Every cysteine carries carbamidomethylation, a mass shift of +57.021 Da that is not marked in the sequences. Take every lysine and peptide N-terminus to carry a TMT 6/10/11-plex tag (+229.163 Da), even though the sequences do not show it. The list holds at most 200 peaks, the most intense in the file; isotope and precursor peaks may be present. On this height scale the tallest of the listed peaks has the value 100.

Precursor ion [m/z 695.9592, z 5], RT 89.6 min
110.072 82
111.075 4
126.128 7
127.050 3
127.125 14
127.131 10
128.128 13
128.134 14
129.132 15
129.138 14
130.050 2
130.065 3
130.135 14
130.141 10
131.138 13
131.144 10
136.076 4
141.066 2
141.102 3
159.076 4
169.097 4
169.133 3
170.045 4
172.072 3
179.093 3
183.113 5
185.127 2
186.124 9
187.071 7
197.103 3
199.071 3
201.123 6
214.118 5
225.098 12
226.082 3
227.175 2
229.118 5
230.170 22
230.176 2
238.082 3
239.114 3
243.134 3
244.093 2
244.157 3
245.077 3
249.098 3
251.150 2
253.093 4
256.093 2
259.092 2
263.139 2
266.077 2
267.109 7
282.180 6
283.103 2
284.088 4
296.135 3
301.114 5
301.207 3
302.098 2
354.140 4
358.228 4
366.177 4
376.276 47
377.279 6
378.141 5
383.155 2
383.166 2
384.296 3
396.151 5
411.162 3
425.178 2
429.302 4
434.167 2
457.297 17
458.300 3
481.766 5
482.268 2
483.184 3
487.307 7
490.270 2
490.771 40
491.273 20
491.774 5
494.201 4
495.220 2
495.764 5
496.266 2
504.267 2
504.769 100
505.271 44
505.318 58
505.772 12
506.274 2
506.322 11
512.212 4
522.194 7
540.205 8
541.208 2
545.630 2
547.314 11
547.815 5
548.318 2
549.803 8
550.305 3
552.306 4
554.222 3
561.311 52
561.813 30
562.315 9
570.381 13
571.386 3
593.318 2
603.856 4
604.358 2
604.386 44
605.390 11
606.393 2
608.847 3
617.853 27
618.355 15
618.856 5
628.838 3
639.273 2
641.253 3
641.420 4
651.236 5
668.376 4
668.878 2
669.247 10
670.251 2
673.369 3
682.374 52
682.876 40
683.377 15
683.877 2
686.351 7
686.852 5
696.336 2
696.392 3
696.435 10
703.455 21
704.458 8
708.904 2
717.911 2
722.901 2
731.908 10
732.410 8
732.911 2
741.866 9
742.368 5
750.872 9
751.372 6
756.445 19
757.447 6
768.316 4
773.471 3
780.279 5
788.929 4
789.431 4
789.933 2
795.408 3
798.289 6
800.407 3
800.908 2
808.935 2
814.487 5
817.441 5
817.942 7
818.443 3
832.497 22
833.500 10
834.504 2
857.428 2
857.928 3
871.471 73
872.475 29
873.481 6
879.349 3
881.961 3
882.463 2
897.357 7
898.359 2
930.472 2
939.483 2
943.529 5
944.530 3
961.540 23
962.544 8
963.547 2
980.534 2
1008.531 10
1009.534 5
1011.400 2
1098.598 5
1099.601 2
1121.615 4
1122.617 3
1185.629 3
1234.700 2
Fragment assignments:
376.276 y1 +K
505.318 y2 +E
604.386 y3 +V
703.455 y4 +V
832.497 y5 +E
961.540 y6 +E
1098.598 y7 +H
549.803 y7 2+
1185.629 y8 +S
593.318 y8 2+
628.838 y9 2+ +A
686.351 y10 2+ +D
750.872 y11 2+ +E
800.407 y12 2+ +V
857.428 y13 2+ +N
301.207 b1 +A
358.228 b2 +G
457.297 b3 +V
570.381 b4 +L
641.420 b5 +A
756.445 b6 +D
871.471 b7 +D
1008.531 b8 +H
504.769 b8 2+
1121.615 b9 +L
561.311 b9 2+
1234.700 b10 +I
617.853 b10 2+
682.374 b11 2+ +E
731.908 b12 2+ +V
788.929 b13 2+ +N
817.441 b14 2+ +G
881.961 b15 2+ +E
487.307 y2-H2O
244.157 y2-H2O 2+
814.487 y5-H2O
943.529 y6-H2O
741.866 y11-H2O 2+
495.764 b8-H2O 2+
552.306 b9-H2O 2+
608.847 b10-H2O 2+
673.369 b11-H2O 2+
722.901 b12-H2O 2+
930.472 b16-NH3 2+
429.302 a3
980.534 a8
141.066 internal AS-H2O
159.076 internal AS
172.072 internal NG
185.127 internal LA
186.124 internal VN-CO
187.071 internal AD
197.103 internal SH-CO
201.123 internal EV-CO
214.118 internal VN
225.098 internal SH
226.082 internal EN-H2O
227.175 internal LI
229.118 internal EV
239.114 internal HE-CO
243.134 internal IE
244.093 internal EN
245.077 internal ED
249.098 internal HE-H2O
251.150 internal HL
253.093 internal DH
259.092 internal EE
267.109 internal HE
283.103 internal NGE-H2O
296.135 internal ASH
301.114 internal NGE
302.098 internal ADD
354.140 internal SHE
366.177 internal DHL
378.141 internal HEE-H2O
396.151 internal HEE
411.162 internal DASH
425.178 internal ASHE
483.184 internal SHEE
495.220 internal HEEV
110.072 H immonium
230.170 tag ion
126.128 reporter
127.125 reporter
127.131 reporter
128.128 reporter
128.134 reporter
129.132 reporter
129.138 reporter
130.135 reporter
130.141 reporter
131.138 reporter
131.144 reporter
111.075 H immonium iso1
377.279 y1 iso1
458.300 b3 iso1
496.266 b8-H2O 2+ iso1
505.271 b8 2+ iso1
505.772 b8 2+ iso2
506.274 b8 2+ iso3
506.322 y2 iso1
550.305 y7 2+ iso1
561.813 b9 2+ iso1
562.315 b9 2+ iso2
571.386 b4 iso1
605.390 y3 iso1
606.393 y3 iso2
618.355 b10 2+ iso1
618.856 b10 2+ iso2
682.876 b11 2+ iso1
683.377 b11 2+ iso2
683.877 b11 2+ iso3
686.852 y10 2+ iso1
704.458 y4 iso1
732.410 b12 2+ iso1
732.911 b12 2+ iso2
742.368 y11-H2O 2+ iso1
751.372 y11 2+ iso1
757.447 b6 iso1
789.431 b13 2+ iso1
789.933 b13 2+ iso2
800.908 y12 2+ iso1
817.942 b14 2+ iso1
818.443 b14 2+ iso2
833.500 y5 iso1
834.504 y5 iso2
857.928 y13 2+ iso1
872.475 b7 iso1
873.481 b7 iso2
882.463 b15 2+ iso1
944.530 y6-H2O iso1
962.544 y6 iso1
963.547 y6 iso2
1009.534 b8 iso1
1099.601 y7 iso1
1122.617 b9 iso1
Best match: AGVLADDHLIEVNGENVEDASHEEVVEK (near certain, 99%)
Calculated monoisotopic mass: 3474.7520 Da
Error: +2.2 ppm
Bonds covered: 27 of 27
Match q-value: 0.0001

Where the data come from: Sample: Homo sapiens. Sample conditions: run type: fraction series; material: cells; fraction: 1. Protease for the digest: trypsin. Recorded with HCD fragmentation (instrument: Q Exactive HF).